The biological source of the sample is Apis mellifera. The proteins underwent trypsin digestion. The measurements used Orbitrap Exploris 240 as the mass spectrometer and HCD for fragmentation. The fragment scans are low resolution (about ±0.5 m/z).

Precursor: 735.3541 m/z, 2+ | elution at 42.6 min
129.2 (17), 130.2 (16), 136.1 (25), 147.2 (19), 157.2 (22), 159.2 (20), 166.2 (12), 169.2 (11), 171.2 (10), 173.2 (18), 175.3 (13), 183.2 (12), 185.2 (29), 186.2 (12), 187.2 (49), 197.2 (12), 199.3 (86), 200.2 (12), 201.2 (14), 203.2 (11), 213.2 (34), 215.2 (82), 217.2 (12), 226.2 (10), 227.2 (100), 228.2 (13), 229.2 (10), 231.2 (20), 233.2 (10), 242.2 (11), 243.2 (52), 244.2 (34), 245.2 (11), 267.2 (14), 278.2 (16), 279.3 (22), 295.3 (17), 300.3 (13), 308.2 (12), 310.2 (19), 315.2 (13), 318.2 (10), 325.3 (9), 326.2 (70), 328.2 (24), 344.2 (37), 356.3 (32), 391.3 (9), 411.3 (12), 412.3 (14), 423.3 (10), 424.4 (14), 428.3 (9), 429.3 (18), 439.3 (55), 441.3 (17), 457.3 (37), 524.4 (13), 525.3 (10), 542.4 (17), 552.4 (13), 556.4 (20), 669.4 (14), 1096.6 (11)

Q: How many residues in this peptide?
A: It contains 12 residues.

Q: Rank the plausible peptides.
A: LEMGEQIIDYMK (prob. 99%)

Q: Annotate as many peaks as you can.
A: {"147.2": "y1", "278.2": "y2", "441.3": "y3", "556.4": "y4", "669.4": "y5", "1096.6": "y9", "243.2": "b2", "129.2": "y1-H2O", "423.3": "y3-H2O", "424.4": "y3-NH3", "356.3": "b3-H2O", "542.4": "b5-H2O", "215.2": "a2", "136.1": "imm(Y)"}

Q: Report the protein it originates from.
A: Large ribosomal subunit protein mL38 (410727, A0A7M7LSP1), residues 212 to 223.